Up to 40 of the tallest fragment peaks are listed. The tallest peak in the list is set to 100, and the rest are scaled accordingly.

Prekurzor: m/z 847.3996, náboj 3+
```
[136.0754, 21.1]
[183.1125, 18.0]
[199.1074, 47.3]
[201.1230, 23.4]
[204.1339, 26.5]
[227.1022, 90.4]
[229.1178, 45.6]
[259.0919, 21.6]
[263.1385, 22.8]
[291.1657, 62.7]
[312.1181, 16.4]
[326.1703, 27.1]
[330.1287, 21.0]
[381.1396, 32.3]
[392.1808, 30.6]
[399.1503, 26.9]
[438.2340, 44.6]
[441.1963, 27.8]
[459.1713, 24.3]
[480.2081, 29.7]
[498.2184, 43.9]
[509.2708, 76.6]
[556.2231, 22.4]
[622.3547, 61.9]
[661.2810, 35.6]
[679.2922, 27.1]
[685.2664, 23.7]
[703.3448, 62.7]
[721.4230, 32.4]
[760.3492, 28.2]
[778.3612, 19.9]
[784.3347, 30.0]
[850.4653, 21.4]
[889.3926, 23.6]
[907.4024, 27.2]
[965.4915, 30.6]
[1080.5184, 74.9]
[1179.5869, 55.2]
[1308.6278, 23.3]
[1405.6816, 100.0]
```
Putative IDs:
- EEASVYVEVEPEVDDEVIAFSGK 99%
Modifications: none; Chemical formula: C112H170N24O43; Calculated monoisotopic mass: 2539.1854 Da; Explained intensity: 93%; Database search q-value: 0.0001
Annotated peaks:
```
[136.0754, 21.1] imm Y
[183.1125, 18.0] none
[199.1074, 47.3] int EP-CO
[201.1230, 23.4] int VE-CO
[204.1339, 26.5] y2
[227.1022, 90.4] int EP
[229.1178, 45.6] int VE
[259.0919, 21.6] b2
[263.1385, 22.8] int VY
[291.1657, 62.7] y3
[312.1181, 16.4] b3-H2O
[326.1703, 27.1] int VEP
[330.1287, 21.0] b3
[381.1396, 32.3] none
[392.1808, 30.6] int YVE
[399.1503, 26.9] b4-H2O
[438.2340, 44.6] y4
[441.1963, 27.8] int PEVD
[459.1713, 24.3] int EVDD
[480.2081, 29.7] none
[498.2184, 43.9] b5-H2O
[509.2708, 76.6] y5
[556.2231, 22.4] int PEVDD
[622.3547, 61.9] y6
[661.2810, 35.6] b6-H2O
[679.2922, 27.1] b6
[685.2664, 23.7] int PEVDDE
[703.3448, 62.7] y13++
[721.4230, 32.4] y7
[760.3492, 28.2] b7-H2O
[778.3612, 19.9] b7
[784.3347, 30.0] none
[850.4653, 21.4] y8
[889.3926, 23.6] b8-H2O
[907.4024, 27.2] b8
[965.4915, 30.6] y9
[1080.5184, 74.9] y10
[1179.5869, 55.2] y11
[1308.6278, 23.3] y12
[1405.6816, 100.0] y13
```

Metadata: Taxon: Marchantia polymorpha. The protease here was trypsin. Instrument and fragmentation method: Orbitrap Exploris 480, HCD.